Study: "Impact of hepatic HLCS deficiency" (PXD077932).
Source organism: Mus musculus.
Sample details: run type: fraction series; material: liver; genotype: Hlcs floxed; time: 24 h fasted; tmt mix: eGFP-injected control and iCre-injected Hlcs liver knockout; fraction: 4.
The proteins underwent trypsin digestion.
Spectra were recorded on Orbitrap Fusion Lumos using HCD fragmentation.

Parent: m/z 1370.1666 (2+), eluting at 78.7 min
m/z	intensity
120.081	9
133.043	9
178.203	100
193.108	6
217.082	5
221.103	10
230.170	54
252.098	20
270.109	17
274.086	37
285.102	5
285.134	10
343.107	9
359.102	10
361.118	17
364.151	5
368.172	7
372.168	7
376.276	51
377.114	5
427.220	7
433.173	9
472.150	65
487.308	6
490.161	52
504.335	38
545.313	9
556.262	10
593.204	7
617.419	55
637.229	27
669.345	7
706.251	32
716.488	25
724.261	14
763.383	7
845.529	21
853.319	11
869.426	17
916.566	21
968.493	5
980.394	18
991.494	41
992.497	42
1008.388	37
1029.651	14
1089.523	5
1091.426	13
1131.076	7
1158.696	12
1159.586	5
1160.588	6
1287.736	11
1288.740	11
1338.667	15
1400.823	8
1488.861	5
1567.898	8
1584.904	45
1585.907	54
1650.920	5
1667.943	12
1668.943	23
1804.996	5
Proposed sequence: [Acetyl]-AC[Carbamidomethyl]SEFSFHM[Oxidation]PSLEELAEVLQK[TMT6plex] [very strong]
Mods: acetylation on the N-terminus, carbamidomethylation on C2, oxidation on M9 and a TMT 6/10/11-plex tag on K21
Molecular formula: C118[13C]4H188N27[15N]O39S2
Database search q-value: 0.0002
From protein: Ester hydrolase C11orf54 homolog (Q91V76)
Residues: 2-22
Measured neutral mass: 2738.319 Da
Peak labels:
m/z 120.081: F immonium
m/z 133.043: C(cam) immonium
m/z 217.082: internal SE
m/z 230.170: tag ion
m/z 274.086: b2
m/z 285.102: internal HM[Oxidation]
m/z 285.134: internal FH
m/z 343.107: b3-H2O
m/z 359.102: internal C[Carbamidomethyl]SE-H2O
m/z 361.118: b3
m/z 364.151: internal SEF
m/z 372.168: internal SFH
m/z 376.276: y1
m/z 377.114: internal C[Carbamidomethyl]SE
m/z 427.220: internal PSLE
m/z 472.150: b4-H2O
m/z 487.308: y2-NH3
m/z 490.161: b4
m/z 504.335: y2
m/z 556.262: internal PSLEE
m/z 617.419: y3
m/z 637.229: b5
m/z 669.345: internal PSLEEL
m/z 706.251: b6-H2O
m/z 716.488: y4
m/z 724.261: b6
m/z 845.529: y5
m/z 853.319: b7-H2O
m/z 916.566: y6
m/z 980.394: a8
m/z 1008.388: b8
m/z 1029.651: y7
m/z 1091.426: b9-CH4SO
m/z 1158.696: y8
m/z 1287.736: y9
m/z 1288.740: y9 13C
m/z 1400.823: y10
m/z 1584.904: y12
m/z 1585.907: y12 13C
m/z 1667.943: y13-CH4SO
m/z 1668.943: y13-CH4SO 13C
m/z 1804.996: y14-CH4SO